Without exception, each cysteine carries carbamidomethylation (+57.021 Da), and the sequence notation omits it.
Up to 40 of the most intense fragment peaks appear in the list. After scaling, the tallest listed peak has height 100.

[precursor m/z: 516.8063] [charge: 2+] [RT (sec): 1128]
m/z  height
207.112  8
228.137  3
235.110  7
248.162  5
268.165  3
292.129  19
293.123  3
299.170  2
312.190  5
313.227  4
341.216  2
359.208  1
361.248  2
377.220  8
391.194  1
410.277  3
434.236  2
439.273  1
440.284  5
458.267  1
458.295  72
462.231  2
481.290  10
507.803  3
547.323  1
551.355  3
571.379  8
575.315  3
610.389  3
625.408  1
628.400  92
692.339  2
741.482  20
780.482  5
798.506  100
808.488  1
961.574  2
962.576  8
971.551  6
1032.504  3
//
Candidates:
1. AYGIGLPLTK (confidence 99%)
PTMs: none
Molecular formula: C49H81N11O13
Theoretical neutral mass: 1031.6015 Da
Mass error: -3.4 ppm
Share of listed intensity explained: 88%
Order not fixed by the main ion series: T9-K10
Fragment assignments: 798.506 y8 | 628.400 y6 | 458.295 y4 | 741.482 y7 | 292.129 b3 | 481.290 y9²⁺ | 207.112 a2 | 571.379 y5 | 235.110 b2 | 248.162 y2 | 780.482 y8-H2O | 440.284 y4-H2O | 312.190 int PLT | 610.389 y6-H2O | 507.803 p-H2O²⁺ | 268.165 int GLP | 575.315 b6 | 341.216 int GIGL | 462.231 b5 | 361.248 y3 | 434.236 a5 | 961.574 y9 | 391.194 int YGIG | 547.323 a6

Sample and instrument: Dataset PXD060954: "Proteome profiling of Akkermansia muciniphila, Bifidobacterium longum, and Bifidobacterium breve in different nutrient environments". Biological source: Akkermansia muciniphila ATCC BAA-835. Experimental condition: strain: ATCC BAA-835; treatment: monoculture; medium: BHI base medium; material: cell pellet; time: 24 h. Digested with trypsin. Data acquired on timsTOF Pro.